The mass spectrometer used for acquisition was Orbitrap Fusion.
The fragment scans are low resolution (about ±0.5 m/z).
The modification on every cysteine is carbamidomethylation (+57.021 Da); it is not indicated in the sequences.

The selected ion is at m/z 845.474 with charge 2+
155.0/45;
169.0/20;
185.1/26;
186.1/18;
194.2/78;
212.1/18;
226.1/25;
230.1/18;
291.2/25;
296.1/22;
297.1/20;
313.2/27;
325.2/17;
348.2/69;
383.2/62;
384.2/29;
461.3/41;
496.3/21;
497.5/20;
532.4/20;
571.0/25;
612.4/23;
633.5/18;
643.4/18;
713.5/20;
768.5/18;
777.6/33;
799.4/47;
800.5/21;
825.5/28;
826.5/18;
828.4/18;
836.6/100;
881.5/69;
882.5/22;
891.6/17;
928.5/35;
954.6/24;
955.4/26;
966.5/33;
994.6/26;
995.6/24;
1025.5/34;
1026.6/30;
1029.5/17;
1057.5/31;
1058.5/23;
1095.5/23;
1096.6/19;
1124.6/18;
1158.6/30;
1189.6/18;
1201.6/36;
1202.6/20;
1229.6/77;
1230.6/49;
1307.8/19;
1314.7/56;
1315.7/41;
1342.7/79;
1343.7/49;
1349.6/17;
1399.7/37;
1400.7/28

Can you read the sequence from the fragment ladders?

Precursor m/z = 845.474, charge = 2+, neutral mass = 1688.933 Da.

For the y series, read from the C-terminus and start from water plus a proton (19.018):
y ion 155.0: +136.0 = residues left unassigned
y ion 291.2: +136.2 = residues left unassigned
y ion 348.2: +57.0 = G
y ion 461.3: +113.1 = L/I
y ion 532.4: +71.1 = A
y ion 633.5: +101.1 = T
y ion 891.6: +258.1 = a gap consistent with E + E
y ion 1307.8: +416.2 = residues left unassigned
Interval from the last y ion to the full peptide (MH+): 382.1 = residues left unassigned

b fragments, read from the N-terminus, starting with one proton (1.007):
b ion 383.2: +382.2 = residues left unassigned
b ion 496.3: +113.1 = L/I
b ion 643.4: +147.1 = F
b ion 799.4: +156.0 = perhaps R, or G + V (order unknown)
b ion 928.5: +129.1 = E
b ion 1057.5: +129.0 = E
b ion 1158.6: +101.1 = T
b ion 1229.6: +71.0 = A
b ion 1342.7: +113.1 = L/I
b ion 1399.7: +57.0 = G
MH+ less water exceeds the last b ion by 272.2, corresponding to residues left unassigned

Putting the steps together: <382.2>LF<156.0>EETALG<136.2><136.0>. This is not a full sequence. L stands for leucine or isoleucine, which have the same mass.

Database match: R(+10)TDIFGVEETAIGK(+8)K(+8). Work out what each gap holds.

R(+10)TD accounts for the 382.2 gap (calc. 382.184).
GV accounts for the 156.0 gap (calc. 156.090).
K(+8) accounts for the 136.2 gap (calc. 136.109).
K(+8) accounts for the 136.0 gap (calc. 136.109).
The peptide's calculated mass is 1688.931 Da.

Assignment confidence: firm, 99%
Marked peaks: 155.0 = y1; 291.2 = y2; 348.2 = y3; 461.3 = y4; 532.4 = y5; 633.5 = y6; 891.6 = y8; 1307.8 = y12; 383.2 = b3; 496.3 = b4; 643.4 = b5; 799.4 = b7; 928.5 = b8; 1057.5 = b9; 1158.6 = b10; 1229.6 = b11; 1342.7 = b12; 1399.7 = b13; 768.5 = b14++; 1029.5 = y10-H2O or a9; 836.6 = precursor-H2O++; 800.5 = b7 isotope; 1058.5 = b9 isotope; 1230.6 = b11 isotope; 1343.7 = b12 isotope; 1400.7 = b13 isotope